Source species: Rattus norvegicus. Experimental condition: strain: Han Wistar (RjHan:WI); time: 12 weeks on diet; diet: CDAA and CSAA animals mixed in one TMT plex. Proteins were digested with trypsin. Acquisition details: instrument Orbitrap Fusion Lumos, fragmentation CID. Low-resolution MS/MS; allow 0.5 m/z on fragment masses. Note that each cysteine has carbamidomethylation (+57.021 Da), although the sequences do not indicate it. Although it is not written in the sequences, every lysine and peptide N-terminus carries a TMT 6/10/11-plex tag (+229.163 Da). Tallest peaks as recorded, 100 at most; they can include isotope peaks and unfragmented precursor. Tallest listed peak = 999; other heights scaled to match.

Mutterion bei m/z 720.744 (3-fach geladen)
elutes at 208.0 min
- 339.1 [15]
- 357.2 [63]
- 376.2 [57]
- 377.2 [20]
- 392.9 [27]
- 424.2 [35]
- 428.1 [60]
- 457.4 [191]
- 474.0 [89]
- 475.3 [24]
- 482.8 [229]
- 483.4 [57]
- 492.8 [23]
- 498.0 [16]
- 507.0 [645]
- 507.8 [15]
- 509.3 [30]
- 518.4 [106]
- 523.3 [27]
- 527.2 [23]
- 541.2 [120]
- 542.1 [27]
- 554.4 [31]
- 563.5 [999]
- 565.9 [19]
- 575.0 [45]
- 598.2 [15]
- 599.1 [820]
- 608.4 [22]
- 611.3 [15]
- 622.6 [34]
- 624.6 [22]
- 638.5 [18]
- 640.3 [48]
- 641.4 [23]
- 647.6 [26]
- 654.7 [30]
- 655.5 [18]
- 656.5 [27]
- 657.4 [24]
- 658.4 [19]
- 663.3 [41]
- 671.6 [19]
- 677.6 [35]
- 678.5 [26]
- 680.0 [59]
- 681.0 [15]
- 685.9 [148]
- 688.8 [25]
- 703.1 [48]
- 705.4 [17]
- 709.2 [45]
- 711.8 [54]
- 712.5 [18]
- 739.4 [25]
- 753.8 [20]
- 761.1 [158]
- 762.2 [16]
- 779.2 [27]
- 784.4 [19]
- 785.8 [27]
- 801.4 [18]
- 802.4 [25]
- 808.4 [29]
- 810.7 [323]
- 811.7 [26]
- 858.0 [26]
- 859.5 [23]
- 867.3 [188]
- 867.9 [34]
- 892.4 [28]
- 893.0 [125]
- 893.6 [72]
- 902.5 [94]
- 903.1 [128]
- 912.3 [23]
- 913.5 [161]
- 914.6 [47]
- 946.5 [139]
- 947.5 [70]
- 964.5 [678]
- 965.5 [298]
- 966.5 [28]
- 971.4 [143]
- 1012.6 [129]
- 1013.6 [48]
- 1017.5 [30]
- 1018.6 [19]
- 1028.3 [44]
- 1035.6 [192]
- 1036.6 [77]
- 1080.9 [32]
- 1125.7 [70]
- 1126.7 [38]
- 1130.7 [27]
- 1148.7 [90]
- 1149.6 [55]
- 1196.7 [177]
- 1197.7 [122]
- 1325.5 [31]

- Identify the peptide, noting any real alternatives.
  LLAEQEVLAPQVVLAHGGS [99%]

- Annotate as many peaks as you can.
  563.5: b8^2+
599.1: b9^2+
964.5: y10
507.0: b7^2+
810.7: b13^2+
965.5: y10 isotope
482.8: y10^2+
1035.6: y11
457.4: b6^2+
867.3: b14^2+
1196.7: b9
913.5: b6
761.1: b12^2+
971.4: b16^2+
946.5: y10-18
1012.6: b7
1197.7: b9 isotope
541.2: y6
518.4: y11^2+
902.5: b15^2+
1148.7: y12
474.0: y10-18^2+
1036.6: y11 isotope
1125.7: b8
357.2: y4
428.1: y5
1149.6: y12 isotope
1013.6: b7 isotope
640.3: y7
914.6: b6 isotope
575.0: y12^2+
1126.7: b8 isotope
542.1: y6 isotope
656.5: b4
523.3: y6-18
1130.7: y12-18
739.4: y8
641.4: y7 isotope
784.4: b5

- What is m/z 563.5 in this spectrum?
  m/z: 563.5 | Ion: b8^2+ | Description: the first 8 residues (LLAEQEVL), charge 2+

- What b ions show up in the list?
  b4, b5, b6, b7, b8, b9, b12, b13, b14, b15 and b16.